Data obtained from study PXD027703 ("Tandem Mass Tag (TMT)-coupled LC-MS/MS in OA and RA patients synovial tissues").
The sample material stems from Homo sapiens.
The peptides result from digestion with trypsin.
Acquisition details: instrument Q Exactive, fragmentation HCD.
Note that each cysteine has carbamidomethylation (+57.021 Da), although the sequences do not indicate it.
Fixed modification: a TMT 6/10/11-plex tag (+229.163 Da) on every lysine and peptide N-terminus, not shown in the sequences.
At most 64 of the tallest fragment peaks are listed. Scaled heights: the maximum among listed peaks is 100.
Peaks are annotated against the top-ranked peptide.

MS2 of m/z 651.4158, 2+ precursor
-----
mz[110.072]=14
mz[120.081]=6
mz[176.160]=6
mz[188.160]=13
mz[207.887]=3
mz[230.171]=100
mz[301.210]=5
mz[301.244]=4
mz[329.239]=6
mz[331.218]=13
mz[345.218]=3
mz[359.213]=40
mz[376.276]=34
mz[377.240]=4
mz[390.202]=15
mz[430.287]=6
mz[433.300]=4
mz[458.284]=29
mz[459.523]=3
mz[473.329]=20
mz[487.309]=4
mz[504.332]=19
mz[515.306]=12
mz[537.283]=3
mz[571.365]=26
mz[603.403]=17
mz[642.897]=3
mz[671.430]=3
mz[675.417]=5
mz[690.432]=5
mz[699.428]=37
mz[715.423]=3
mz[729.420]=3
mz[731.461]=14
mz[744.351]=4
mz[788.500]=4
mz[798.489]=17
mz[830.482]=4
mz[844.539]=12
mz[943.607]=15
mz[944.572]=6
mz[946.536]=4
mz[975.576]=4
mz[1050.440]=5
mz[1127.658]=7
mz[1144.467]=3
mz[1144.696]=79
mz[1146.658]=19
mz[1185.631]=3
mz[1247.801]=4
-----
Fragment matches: 376.276: y1 +K; 504.332: y2 +Q; 603.403: y3 +V; 731.461: y4 +Q; 844.539: y5 +I; 943.607: y6 +V; 359.213: b1 +E; 458.284: b2 +V; 571.365: b3 +I; 699.428: b4 +Q; 798.489: b5 +V; 487.309: y2-NH3; 331.218: a1; 430.287: a2; 671.430: a4; 642.897: prec-NH3(2+); 230.171: whole tag
Suggested sequence: EVIQVQK
Confidence: confident, 99%
Modifications: only the fixed ones | Elemental formula: C53[13C]8H106N12[15N]2O16 | Intensity explained: 58% | Bond coverage: 6 of 6 | Protein match: Titin (TTN, Q8WZ42) | Residues: 10075-10081 | Organism: Homo sapiens | Precursor neutral mass: 1300.817 Da | Order not shown by the fragments: none